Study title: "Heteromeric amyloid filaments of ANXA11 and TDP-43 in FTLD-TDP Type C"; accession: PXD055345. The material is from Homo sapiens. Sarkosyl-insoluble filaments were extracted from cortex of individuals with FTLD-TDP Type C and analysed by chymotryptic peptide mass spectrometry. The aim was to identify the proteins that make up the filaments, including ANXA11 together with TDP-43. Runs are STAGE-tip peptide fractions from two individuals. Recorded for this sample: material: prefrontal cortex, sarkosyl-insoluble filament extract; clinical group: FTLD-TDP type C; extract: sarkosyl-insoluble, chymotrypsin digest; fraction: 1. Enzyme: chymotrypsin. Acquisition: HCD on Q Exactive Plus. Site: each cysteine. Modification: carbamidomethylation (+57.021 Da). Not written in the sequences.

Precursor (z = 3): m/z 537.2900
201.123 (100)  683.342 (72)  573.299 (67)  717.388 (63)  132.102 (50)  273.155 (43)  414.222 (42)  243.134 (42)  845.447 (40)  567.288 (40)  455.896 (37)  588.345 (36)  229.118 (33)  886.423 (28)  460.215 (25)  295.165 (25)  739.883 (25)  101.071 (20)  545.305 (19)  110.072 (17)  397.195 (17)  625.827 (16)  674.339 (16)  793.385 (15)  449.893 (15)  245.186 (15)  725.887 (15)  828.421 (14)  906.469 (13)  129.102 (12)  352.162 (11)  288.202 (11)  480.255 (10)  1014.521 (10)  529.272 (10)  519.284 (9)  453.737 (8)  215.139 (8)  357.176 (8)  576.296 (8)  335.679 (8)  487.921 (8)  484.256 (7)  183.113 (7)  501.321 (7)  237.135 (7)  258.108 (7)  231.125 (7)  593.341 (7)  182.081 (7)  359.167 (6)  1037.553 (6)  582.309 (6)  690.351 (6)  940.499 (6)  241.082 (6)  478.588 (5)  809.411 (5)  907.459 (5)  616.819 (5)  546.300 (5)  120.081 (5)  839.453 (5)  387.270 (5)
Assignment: SDRTIPTDKHVDLL, 99%
Formula: C69H116N20O24 | Calculated mass: 1608.8471 Da | Error: +0.6 ppm | Matched intensity: 38% | Bond coverage: 10 of 13 | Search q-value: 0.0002 | Taxon: Homo sapiens | Neutral mass: 1608.848 Da | Order taken from the database: S1-R3, T7-D8
Assignments:
* 110.072 = H immonium
* 132.102 = y1
* 245.186 = y2
* 335.679 = b6++
* 352.162 = internal HVD
* 359.167 = b3
* 460.215 = b4
* 480.255 = internal DKHV
* 519.284 = y9++
* 545.305 = a5
* 567.288 = b10-H2O++
* 573.299 = b5
* 576.296 = b10++
* 616.819 = b11-H2O++
* 625.827 = b11++
* 674.339 = b12-H2O++
* 683.342 = b12++
* 739.883 = b13++
* 886.423 = b8
* 1014.521 = b9
* 1037.553 = y9
Probable second peptide in the scan: DLQESNVRL, 2+, precursor 537.28. Ions: b2 229.118, y2 288.202, b3 357.176, y3 387.270, y5 588.345, y6 717.388, y7 845.447